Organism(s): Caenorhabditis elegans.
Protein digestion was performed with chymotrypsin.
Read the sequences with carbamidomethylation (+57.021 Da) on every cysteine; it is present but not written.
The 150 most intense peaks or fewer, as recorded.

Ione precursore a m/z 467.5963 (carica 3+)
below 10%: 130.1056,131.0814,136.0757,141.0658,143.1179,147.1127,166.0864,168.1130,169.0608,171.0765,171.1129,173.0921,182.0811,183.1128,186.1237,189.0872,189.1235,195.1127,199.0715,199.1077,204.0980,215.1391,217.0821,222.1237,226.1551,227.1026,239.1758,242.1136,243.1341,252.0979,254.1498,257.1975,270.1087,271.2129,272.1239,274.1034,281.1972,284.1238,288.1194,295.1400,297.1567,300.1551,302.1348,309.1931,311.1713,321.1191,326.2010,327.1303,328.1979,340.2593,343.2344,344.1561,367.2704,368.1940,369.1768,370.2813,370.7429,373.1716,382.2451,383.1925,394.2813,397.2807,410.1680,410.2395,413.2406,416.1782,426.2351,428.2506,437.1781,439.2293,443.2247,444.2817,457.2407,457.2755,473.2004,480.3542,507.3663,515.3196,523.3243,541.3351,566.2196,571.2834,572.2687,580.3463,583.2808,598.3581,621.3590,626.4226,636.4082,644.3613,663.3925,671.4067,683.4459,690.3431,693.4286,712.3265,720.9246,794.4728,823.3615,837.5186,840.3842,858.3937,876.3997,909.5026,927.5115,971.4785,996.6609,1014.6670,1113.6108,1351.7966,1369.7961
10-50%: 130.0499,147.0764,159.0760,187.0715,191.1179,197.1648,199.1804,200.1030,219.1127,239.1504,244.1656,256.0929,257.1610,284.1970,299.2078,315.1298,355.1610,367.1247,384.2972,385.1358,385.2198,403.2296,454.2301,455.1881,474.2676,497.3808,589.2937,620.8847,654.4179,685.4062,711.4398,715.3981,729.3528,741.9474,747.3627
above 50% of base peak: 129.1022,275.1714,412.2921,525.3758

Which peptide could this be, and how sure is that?
KGILLEGTDAQKQ, probability 0.99

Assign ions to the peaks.
130.0499	y1-17
147.0764	y1
168.1130	b2-18
186.1237	b2
256.0929	internal-GTD-18
257.1610	y2-18
270.1087	internal-EGT-18
271.2129	a3
274.1034	internal-GTD
275.1714	y2
281.1972	b3-18
284.1970	internal-GIL
288.1194	internal-EGT
299.2078	b3
300.1551	internal-LEG
315.1298	internal-DAQ
328.1979	internal-AQK
340.2593	internal-ILL
368.1940	y10^3+
384.2972	a4
385.2198	y3-18
394.2813	b4-18
397.2807	internal-GILL
403.2296	y3
412.2921	b4
413.2406	internal-LLEG
416.1782	internal-TDAQ
443.2247	internal-DAQK
457.2407	y4-17
474.2676	y4
497.3808	a5
507.3663	b5-18
525.3758	b5
571.2834	y5-18
572.2687	y5-17
589.2937	y5
626.4226	a6
636.4082	b6-18
654.4179	b6
683.4459	a7
690.3431	y6
693.4286	b7-18
711.4398	b7
729.3528	y7-18
747.3627	y7
794.4728	b8-18
858.3937	y8-18
876.3997	y8
909.5026	b9-18
927.5115	b9
971.4785	y9-18